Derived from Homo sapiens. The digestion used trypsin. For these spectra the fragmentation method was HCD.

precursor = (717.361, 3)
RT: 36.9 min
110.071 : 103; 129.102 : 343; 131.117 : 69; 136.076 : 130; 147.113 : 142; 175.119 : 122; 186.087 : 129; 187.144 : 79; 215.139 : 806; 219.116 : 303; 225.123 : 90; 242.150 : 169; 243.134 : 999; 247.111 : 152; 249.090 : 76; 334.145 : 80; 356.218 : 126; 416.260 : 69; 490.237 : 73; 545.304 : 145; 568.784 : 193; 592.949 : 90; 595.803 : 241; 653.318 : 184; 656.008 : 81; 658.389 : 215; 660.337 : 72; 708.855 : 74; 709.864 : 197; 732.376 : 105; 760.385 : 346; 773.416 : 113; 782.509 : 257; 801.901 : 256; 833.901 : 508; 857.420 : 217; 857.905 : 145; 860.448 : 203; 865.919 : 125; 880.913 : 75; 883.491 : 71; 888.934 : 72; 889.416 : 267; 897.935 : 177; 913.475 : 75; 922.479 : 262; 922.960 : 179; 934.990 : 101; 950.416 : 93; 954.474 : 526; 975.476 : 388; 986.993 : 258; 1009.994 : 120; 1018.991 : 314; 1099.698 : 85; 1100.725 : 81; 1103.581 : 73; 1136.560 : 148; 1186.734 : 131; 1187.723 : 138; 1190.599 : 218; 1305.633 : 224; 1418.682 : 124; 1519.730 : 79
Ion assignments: 175.119 y(1)+, 215.139 a(2)+, 225.123 b(2)-H2O+, 242.150 internal-LQ, 243.134 b(2)+, 249.090 internal-M(ox)T, 356.218 b(3)+, 416.260 y(3)+, 490.237 internal-LQM(ox)T, 545.304 y(4)+, 595.803 y(10)++, 653.318 y(11)++, 658.389 y(5)+, 709.864 y(12)++, 760.385 y(13)++, 773.416 y(6)+, 801.901 y(14)-CH4SO++, 833.901 y(14)++, 860.448 y(7)+, 888.934 y(15)-H2O++, 889.416 y(15)-NH3++, 897.935 y(15)++, 922.479 y(16)-CH4SO++, 954.474 y(16)++, 975.476 y(8)+, 986.993 y(17)-CH4SO++, 1009.994 y(17)-H2O++, 1018.991 y(17)++, 1103.581 y(9)+, 1190.599 y(10)+, 1305.633 y(11)+
Sequences that fit:
#1 IELQM(ox)TLDSKDSDIEQLR	very strong
PTMs: oxidation on M5; Calculated monoisotopic mass: 2149.0573 Da; Bond coverage: 16 of 17; Organism: Homo sapiens; Precursor neutral mass: 2149.061 Da